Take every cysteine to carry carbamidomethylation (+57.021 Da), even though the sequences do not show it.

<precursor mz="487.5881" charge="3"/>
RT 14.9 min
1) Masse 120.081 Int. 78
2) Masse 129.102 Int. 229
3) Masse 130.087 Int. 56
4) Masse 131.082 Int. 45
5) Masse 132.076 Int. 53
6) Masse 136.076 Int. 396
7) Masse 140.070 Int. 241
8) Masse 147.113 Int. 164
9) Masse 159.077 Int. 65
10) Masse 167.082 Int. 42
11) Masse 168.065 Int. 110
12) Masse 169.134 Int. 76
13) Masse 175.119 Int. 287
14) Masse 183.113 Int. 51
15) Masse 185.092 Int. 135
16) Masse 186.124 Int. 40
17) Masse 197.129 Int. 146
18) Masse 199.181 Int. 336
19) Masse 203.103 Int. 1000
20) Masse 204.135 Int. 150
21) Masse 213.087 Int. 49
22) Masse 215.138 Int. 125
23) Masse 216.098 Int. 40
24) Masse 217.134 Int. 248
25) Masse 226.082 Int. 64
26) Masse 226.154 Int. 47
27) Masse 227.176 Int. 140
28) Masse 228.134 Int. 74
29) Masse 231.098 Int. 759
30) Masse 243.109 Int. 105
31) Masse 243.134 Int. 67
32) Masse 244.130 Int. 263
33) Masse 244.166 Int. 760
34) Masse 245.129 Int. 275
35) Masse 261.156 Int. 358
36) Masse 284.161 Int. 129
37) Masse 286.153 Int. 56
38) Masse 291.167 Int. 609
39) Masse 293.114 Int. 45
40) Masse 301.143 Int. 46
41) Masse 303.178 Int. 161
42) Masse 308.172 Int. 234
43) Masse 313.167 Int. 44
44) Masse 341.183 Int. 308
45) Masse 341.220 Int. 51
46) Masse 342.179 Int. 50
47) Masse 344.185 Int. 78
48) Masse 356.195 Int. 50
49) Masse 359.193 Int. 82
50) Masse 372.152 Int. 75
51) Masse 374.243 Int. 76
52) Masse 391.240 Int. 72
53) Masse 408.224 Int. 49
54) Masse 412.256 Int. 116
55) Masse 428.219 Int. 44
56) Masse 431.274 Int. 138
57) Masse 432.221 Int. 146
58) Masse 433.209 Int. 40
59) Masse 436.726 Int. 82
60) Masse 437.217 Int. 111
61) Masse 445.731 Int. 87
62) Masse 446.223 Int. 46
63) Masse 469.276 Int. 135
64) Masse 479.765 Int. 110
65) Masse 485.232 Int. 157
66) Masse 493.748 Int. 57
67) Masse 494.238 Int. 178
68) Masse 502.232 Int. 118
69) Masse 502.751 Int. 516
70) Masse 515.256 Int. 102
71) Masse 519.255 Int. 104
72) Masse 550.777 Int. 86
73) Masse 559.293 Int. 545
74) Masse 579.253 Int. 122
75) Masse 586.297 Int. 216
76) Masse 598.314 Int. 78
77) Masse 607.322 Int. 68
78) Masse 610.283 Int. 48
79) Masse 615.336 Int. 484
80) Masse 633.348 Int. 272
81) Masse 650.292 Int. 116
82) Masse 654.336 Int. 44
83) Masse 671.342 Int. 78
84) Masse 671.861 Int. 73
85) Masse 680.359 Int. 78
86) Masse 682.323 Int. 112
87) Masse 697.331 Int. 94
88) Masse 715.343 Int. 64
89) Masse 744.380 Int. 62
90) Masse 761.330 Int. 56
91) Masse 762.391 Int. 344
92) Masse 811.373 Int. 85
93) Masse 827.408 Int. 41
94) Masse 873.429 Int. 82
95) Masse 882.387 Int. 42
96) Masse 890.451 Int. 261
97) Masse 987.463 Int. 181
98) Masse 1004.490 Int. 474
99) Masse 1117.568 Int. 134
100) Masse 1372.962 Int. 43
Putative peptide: TEILNQEW[Oxidation]KQR, 0.90
Mods: oxidation on W8
Formula: C63H101N19O21
Calculated monoisotopic mass: 1459.7419 Da
Precursor error: +0.4 ppm
Matched intensity: 43%
Protein match: Histone-lysine N-methyltransferase EZH2 (EZH2, Q15910)
Location: 53-63
Protein's organism: Homo sapiens
Measured neutral mass: 1459.742 Da
Stretches of unproven order: none
Peak identities:
  175.119 y1 +R
  303.178 y2 +Q
  431.274 y3 +K
  633.348 y4 +W[Oxidation]
  762.391 y5 +E
  890.451 y6 +Q
  445.731 y6^2
  1004.490 y7 +N
  502.751 y7^2
  1117.568 y8 +L
  559.293 y8^2
  680.359 y10^2 +EI
  231.098 b2 +TE
  344.185 b3 +I
  286.153 y2-NH3
  615.336 y4-H2O
  744.380 y5-H2O
  873.429 y6-NH3
  436.726 y6-H2O^2
  437.217 y6-NH3^2
  987.463 y7-NH3
  493.748 y7-H2O^2
  494.238 y7-NH3^2
  550.777 y8-NH3^2
  607.322 y9-NH3^2
  213.087 b2-H2O
  203.103 a2
  341.220 int(ILN)
  356.195 int(LNQ)
  372.152 int(NQE)
  469.276 int(ILNQ)

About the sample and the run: Organism(s): Homo sapiens. Conditions of this sample: strain: RPMI8226; material: myeloma cell line immunoprecipitate; genotype: transfected with HA-EZH2 plasmid; treatment: anti-HA immunoprecipitation (bait HA-EZH2); extract: anti-HA immunoprecipitate, SDS-PAGE gel band, trypsin digest. Enzymatic digestion was performed using trypsin. Instrument = LTQ Orbitrap; fragmentation = HCD.